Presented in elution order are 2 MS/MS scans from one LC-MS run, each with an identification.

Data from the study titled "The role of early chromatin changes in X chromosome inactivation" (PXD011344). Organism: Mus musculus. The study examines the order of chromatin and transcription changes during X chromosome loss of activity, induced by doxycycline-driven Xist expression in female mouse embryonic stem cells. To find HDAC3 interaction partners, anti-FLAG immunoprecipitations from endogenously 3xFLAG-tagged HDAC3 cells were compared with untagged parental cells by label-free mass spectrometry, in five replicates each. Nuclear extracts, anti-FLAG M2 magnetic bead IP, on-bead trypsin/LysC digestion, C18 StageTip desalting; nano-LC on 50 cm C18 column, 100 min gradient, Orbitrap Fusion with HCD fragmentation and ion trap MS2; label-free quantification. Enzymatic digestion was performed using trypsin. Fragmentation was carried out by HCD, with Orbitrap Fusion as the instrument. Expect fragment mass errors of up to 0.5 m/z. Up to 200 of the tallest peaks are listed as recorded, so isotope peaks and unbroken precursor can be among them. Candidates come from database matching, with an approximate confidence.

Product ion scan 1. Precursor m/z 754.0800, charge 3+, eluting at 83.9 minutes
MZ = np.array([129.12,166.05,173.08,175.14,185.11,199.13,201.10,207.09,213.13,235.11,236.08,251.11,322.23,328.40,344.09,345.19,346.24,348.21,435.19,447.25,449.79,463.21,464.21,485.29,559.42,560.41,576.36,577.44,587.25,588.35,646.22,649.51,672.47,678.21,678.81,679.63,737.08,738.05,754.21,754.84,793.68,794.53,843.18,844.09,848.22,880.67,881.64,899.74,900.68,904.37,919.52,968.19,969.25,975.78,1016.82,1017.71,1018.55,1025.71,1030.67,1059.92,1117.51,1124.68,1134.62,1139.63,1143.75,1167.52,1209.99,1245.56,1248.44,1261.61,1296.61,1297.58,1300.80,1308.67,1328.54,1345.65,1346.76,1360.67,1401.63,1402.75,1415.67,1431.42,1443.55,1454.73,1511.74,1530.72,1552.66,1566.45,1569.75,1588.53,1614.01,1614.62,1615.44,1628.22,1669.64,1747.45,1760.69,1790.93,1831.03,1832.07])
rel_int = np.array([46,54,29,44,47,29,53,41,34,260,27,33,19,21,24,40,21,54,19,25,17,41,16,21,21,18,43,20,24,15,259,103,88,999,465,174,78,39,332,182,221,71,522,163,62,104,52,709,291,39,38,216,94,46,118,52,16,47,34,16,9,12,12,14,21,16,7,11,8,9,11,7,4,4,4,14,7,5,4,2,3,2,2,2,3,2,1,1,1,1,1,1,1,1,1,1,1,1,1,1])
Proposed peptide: LDPHLVLDQLRCNGVLEGIR
Posterior probability: 0.99
Explained intensity: 47%
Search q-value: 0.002
Fragment assignments: y3(2+) (173.08) | y1 (175.14) | a2 (201.10) | y3 (345.19) | b4 (463.21) | b4 isotope (464.21) | b5 (576.36) | b5 isotope (577.44) | y5 (587.25) | y18-H2O(3+) or y18-NH3(3+) (672.47) | y18(3+) (678.21) | y13(2+) (737.08) | y14(2+) (793.68) | y15(2+) (843.18) | y16(2+) (899.74) | y17(2+) (968.19) | y18(2+) (1016.82)

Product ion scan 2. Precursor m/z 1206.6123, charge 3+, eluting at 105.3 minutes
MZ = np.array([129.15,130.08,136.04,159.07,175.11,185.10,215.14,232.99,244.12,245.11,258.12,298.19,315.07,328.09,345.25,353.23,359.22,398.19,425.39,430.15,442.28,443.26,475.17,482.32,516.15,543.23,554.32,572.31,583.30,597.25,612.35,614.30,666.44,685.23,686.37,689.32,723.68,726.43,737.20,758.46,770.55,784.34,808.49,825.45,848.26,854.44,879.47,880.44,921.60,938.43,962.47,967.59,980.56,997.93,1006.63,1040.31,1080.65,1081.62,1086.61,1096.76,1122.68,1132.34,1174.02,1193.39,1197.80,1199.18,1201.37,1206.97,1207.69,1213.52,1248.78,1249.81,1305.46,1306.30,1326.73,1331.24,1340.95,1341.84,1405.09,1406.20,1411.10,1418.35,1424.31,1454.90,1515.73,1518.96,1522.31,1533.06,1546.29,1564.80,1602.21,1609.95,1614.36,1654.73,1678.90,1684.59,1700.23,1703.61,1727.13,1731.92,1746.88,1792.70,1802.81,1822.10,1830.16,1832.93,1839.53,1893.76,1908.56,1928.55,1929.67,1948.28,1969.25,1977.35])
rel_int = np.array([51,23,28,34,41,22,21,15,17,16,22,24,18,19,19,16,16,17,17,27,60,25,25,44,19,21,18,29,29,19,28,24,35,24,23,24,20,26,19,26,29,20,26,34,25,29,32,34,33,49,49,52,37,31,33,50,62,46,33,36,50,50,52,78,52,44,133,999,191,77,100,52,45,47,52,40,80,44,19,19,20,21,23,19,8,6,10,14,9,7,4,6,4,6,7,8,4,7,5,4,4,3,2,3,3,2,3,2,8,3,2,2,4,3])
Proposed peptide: [-17.0265]-QIKETGANLAICQWGFDDEANHLLLQNGLPAVR
Posterior probability: 0.99
Explained intensity: 24%
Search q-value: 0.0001
Fragment assignments: imm W (159.07) | y1 (175.11) | y3 (345.25) | b3 (353.23) | y4 (442.28) | b4 (482.32) | b5 (583.30) | y6 (612.35) | y7 (726.43) | y14(2+) (758.46) | b14(2+) (770.55) | b8 (825.45) | y8 (854.44) | y16(2+) (880.44) | y9 (967.59) | y19(2+) (1040.31) | y10 (1080.65) | y10 isotope (1081.62) | b11 (1122.68) | b22(2+) (1213.52) | y22(2+) (1248.78) | y23(2+) (1305.46) | y24(2+) (1340.95) | y14 (1515.73)